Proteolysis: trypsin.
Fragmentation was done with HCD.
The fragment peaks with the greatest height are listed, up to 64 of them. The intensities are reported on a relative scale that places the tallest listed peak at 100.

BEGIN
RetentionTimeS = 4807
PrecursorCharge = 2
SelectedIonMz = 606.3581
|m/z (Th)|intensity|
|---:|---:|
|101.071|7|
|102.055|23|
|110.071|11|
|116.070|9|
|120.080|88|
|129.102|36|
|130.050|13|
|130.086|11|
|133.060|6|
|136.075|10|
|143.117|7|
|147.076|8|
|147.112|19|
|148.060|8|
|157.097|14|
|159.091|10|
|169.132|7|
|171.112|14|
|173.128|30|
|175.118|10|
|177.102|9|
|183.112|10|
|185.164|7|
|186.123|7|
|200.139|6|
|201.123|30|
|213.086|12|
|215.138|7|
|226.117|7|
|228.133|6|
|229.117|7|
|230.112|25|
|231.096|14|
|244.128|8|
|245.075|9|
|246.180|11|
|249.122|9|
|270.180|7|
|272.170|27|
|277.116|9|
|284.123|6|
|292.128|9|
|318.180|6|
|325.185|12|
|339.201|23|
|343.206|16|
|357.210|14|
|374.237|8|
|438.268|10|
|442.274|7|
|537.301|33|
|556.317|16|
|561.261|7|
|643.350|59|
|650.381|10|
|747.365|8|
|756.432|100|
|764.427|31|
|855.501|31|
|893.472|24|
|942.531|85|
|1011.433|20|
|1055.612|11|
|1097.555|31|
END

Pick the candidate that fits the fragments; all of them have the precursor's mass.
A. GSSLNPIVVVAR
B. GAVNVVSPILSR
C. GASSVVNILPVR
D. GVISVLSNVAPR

The answer is D.

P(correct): 0.99
Fragment matches: y1 +R at 175.118, y2 +P at 272.170, y3 +A at 343.206, y4 +V at 442.274, y5 +N at 556.317, y6 +S at 643.350, y7 +L at 756.432, y8 +V at 855.501, y9 +S at 942.531, y10 +I at 1055.612, b2 +GV at 157.097, b3 +I at 270.180, b4 +S at 357.210, b4-H2O at 339.201, b5-H2O at 438.268, a2 at 129.102, IS-CO internal at 173.128, IS-H2O internal at 183.112, IS internal at 201.123
Likely also present: LGFENIYQVK (2+), giving y1 at 147.112, b2 at 171.112, y2 at 246.180, b3 at 318.180, y3 at 374.237, y4 at 537.301, b5 at 561.261, y5 at 650.381, y6 at 764.427, y7 at 893.472, y9 at 1097.555